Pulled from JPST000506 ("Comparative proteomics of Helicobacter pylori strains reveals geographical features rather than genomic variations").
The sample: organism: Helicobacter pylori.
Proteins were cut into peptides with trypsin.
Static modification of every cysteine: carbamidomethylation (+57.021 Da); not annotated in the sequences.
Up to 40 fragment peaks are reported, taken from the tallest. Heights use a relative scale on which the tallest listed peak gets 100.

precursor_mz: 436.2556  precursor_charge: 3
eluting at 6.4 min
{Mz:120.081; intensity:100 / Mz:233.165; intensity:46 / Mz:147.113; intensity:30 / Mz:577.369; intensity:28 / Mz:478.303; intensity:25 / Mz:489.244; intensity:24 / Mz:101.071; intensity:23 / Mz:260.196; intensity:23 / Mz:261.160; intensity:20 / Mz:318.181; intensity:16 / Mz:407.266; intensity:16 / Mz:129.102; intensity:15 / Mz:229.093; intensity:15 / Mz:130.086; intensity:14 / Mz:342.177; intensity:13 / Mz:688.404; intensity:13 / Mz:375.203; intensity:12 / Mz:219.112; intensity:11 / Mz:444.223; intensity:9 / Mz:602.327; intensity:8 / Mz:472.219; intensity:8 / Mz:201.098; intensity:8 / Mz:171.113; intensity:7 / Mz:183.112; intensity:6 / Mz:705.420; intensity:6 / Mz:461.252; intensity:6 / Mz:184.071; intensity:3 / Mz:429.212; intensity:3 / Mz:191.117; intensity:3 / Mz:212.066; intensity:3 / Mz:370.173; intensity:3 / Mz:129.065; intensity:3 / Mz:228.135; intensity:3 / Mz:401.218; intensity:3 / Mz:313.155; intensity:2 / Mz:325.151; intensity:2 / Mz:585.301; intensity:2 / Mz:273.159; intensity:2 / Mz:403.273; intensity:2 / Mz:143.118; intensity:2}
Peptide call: FINNLQVAFLK (35%); alternatively FINNLQVAFIK (30%); alternatively FINNIQVAFLK (30%)
Measured neutral mass: 1305.745 Da
Annotated peaks for the leading candidate:
{Mz:120.081; intensity:100; ann:imm(F) / Mz:233.165; intensity:46; ann:a2 / Mz:147.113; intensity:30; ann:y1 / Mz:577.369; intensity:28; ann:y5 / Mz:478.303; intensity:25; ann:y4 / Mz:489.244; intensity:24; ann:b4 / Mz:101.071; intensity:23; ann:imm(Q) / Mz:260.196; intensity:23; ann:y2 / Mz:261.160; intensity:20; ann:b2 / Mz:318.181; intensity:16; ann:internal VAF / Mz:407.266; intensity:16; ann:y3 / Mz:129.102; intensity:15; ann:y1-H2O / Mz:229.093; intensity:15; ann:internal NN / Mz:130.086; intensity:14; ann:y1-NH3 / Mz:342.177; intensity:13; ann:internal INN / Mz:688.404; intensity:13; ann:y6-NH3 / Mz:375.203; intensity:12; ann:b3 / Mz:219.112; intensity:11; ann:internal AF / Mz:444.223; intensity:9; ann:? / Mz:602.327; intensity:8; ann:b5 / Mz:472.219; intensity:8; ann:b4-NH3 / Mz:201.098; intensity:8; ann:internal NN-CO / Mz:171.113; intensity:7; ann:internal VA / Mz:183.112; intensity:6; ann:? / Mz:705.420; intensity:6; ann:y6 / Mz:461.252; intensity:6; ann:a4 / Mz:184.071; intensity:3; ann:? / Mz:429.212; intensity:3; ann:? / Mz:191.117; intensity:3; ann:internal AF-CO / Mz:212.066; intensity:3; ann:? / Mz:370.173; intensity:3; ann:? / Mz:129.065; intensity:3; ann:? / Mz:228.135; intensity:3; ann:internal IN / Mz:401.218; intensity:3; ann:? / Mz:313.155; intensity:2; ann:? / Mz:325.151; intensity:2; ann:? / Mz:585.301; intensity:2; ann:b5-NH3 / Mz:273.159; intensity:2; ann:? / Mz:403.273; intensity:2; ann:? / Mz:143.118; intensity:2; ann:internal VA-CO}